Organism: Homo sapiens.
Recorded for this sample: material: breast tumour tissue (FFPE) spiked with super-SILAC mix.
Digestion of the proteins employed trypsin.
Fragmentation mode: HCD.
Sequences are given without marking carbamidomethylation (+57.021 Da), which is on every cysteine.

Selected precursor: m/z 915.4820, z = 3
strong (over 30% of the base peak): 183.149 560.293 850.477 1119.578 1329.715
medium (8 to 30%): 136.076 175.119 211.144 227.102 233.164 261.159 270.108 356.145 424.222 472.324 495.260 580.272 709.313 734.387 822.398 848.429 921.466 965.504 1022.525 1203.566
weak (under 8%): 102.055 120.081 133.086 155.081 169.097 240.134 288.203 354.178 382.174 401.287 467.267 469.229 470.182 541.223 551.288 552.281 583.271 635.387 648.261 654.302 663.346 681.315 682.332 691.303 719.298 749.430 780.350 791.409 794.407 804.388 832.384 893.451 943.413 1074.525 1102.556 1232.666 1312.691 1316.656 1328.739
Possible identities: {"LFYAPAAGGPEELVPIPGN[+0.9840]TNYAILR": "high"}
Intensity explained: 82%
Cleavages seen: 22 of 25
Protein's organism: Homo sapiens
Measured neutral mass: 2743.424 Da
Ions assigned:
102.055 → E immonium
120.081 → F immonium
136.076 → Y immonium
155.081 → int GP
169.097 → int AP
175.119 → y1+
183.149 → int PI-CO
211.144 → int PI
227.102 → int PE
233.164 → a2+
240.134 → int APA
261.159 → b2+
270.108 → int PGN[+0.9840]
288.203 → y2+
354.178 → int PAAGG
356.145 → int PEE
382.174 → int FYA
401.287 → y3+
424.222 → b3+
467.267 → a4+
469.229 → int PEEL
472.324 → y4+
495.260 → b4+
551.288 → y10-H2O++
560.293 → y10++
635.387 → y5+
648.261 → int PGN[+0.9840]TNY
663.346 → b6+
734.387 → b7+
749.430 → y6+
791.409 → b8+
848.429 → b9+
850.477 → y7+
965.504 → y8+
1022.525 → y9+
1074.525 → b11+
1102.556 → y10-NH3+
1119.578 → y10+
1203.566 → b12+
1232.666 → y11+
1312.691 → y12-NH3+
1316.656 → b13+
1329.715 → y12+